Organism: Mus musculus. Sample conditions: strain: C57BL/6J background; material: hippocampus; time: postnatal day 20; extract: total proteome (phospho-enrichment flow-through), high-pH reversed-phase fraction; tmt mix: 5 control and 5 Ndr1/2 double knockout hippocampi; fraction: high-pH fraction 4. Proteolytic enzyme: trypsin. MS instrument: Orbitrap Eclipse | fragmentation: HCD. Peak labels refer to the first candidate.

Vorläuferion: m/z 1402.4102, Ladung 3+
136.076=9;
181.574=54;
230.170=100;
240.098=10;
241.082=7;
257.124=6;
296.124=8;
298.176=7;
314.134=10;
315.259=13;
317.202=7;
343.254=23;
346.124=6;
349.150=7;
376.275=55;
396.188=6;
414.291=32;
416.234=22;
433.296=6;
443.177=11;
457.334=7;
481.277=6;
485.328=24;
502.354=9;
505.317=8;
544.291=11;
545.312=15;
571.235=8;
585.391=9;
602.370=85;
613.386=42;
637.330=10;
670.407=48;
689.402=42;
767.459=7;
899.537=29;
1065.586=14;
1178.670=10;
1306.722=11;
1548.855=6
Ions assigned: {"230.170": "cleaved tag", "602.370": "y3", "376.275": "y1", "670.407": "b5", "613.386": "b4", "689.402": "y4", "414.291": "b2", "899.537": "y6", "485.328": "b3", "343.254": "b1", "1065.586": "b10", "315.259": "a1", "1306.722": "b12", "443.177": "PSEE internal", "1178.670": "b11", "314.134": "PSE internal", "136.076": "imm(Y)", "585.391": "a4", "296.124": "PSE-H2O internal", "571.235": "PSEEQ internal", "505.317": "y2", "457.334": "a3", "349.150": "QGY internal", "298.176": "PLS internal", "767.459": "b6", "257.124": "QQ internal", "396.188": "PPSGG internal", "1548.855": "b14", "346.124": "SEE internal"}
Likeliest peptide: (tmt)-LAAQGPPSGGLQLEVQPSEEQQGYILTGNNPLSPEK(tmt) - 0.90
Modified residues: a TMT 6/10/11-plex tag on the N-terminus and a TMT 6/10/11-plex tag on K36
Chemical formula: C179[13C]8H300N46[15N]2O61
Calculated monoisotopic mass: 4204.2058 Da